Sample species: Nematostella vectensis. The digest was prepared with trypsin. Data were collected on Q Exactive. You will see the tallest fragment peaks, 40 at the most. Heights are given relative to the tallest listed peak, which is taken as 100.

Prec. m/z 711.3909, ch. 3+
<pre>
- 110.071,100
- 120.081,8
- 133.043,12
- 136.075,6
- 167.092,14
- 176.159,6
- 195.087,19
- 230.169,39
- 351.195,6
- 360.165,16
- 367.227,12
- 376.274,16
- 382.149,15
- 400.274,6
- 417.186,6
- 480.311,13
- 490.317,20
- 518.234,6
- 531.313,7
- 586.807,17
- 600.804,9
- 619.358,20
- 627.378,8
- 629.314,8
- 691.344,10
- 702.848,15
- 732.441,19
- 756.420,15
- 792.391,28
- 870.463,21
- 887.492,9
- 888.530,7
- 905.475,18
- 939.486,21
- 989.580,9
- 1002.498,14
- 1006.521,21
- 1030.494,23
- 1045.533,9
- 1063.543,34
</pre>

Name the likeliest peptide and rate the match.
[+229.1629]-HIFENC[+57.0215]ITGVLENK[+229.1629], probability 99%

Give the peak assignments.
imm. H at 110.07, tag ion at 230.17, b6 at 1030.49, b5 at 870.46, y3 at 619.36, y2 at 490.32, y4 at 732.44, y1 at 376.27, b4 at 756.42, a6 at 1002.50, b2 at 480.31, imm. C(cam) at 133.04, b1 at 367.23, y7 at 989.58, imm. F at 120.08, b3 at 627.38, y6 at 888.53

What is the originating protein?
Multidrug resistance-associated protein 4-like (NEMVEDRAFT_v1g115547, A7SEN5), residues 593 to 606.